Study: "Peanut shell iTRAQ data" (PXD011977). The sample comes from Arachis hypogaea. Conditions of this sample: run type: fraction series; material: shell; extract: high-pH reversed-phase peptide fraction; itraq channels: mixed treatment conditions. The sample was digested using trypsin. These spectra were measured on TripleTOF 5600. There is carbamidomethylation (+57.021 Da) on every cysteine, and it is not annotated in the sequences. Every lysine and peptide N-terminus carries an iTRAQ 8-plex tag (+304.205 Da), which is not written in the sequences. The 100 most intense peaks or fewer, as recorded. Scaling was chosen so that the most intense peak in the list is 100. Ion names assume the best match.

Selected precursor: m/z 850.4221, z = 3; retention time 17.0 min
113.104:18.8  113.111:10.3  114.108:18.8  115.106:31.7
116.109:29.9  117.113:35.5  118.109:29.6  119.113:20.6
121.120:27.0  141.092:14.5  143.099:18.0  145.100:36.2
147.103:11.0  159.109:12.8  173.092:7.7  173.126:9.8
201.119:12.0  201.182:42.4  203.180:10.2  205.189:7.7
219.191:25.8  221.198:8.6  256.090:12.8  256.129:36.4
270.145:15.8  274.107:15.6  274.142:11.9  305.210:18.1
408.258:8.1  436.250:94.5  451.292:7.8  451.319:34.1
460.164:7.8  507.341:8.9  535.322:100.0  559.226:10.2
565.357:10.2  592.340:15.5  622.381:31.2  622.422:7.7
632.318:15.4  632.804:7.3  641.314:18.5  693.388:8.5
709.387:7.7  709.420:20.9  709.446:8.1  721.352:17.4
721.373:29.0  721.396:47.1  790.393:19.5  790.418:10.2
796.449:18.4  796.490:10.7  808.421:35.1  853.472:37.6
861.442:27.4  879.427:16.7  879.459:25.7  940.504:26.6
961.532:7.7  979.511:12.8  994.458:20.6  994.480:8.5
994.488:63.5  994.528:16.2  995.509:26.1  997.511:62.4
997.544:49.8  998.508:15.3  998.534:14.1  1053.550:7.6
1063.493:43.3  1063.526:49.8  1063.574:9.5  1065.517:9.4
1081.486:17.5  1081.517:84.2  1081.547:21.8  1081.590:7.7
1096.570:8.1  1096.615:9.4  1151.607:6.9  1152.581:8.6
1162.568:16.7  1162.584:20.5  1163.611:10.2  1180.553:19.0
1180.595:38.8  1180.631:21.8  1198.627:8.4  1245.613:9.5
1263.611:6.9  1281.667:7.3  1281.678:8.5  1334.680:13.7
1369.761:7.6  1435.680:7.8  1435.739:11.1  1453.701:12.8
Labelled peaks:
- y1, 451.32
- y2, 565.36
- y3, 622.38
- y4, 709.42
- y5, 796.45
- y6, 853.47
- y7, 940.50
- y8, 997.51
- y9, 1096.57
- b1, 436.25
- b2, 535.32
- b3, 592.34
- b4, 721.40
- b5, 808.42
- b6, 879.46
- b7, 994.48
- b8, 1081.52
- b9, 1180.60
- b12, 1453.70
- y8-H2O, 979.51
- y10-NH3, 1180.63
- b5-H2O, 790.42
- b6-H2O, 861.44
- b8-H2O, 1063.49
- b9-H2O, 1162.57
- b10-H2O, 1263.61
- b11-H2O, 1334.68
- b12-H2O, 1435.68
- a1, 408.26
- a4, 693.39
- int TA, 173.09
- int TAT-H2O, 256.13
- int TAT, 274.14
- tag reporter, 113.10
- tag reporter, 113.11
- tag reporter, 114.11
- tag reporter, 115.11
- tag reporter, 116.11
- tag reporter, 117.11
- tag reporter, 118.11
- tag reporter, 119.11
- tag reporter, 121.12
- y8 iso1, 998.51
Rank 1: MVGESADSVTATVGSGSSGNK
Certainty: 99%
Elemental formula: C90[13C]14H177N29[15N]2O40S; Cleavages seen: 18 of 20; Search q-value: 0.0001; From protein: Clp R domain-containing protein (Ahy_A08g041178, A0A445C1V2); Neutral mass: 2548.244 Da; Residues whose order the peaks leave open: T10-T12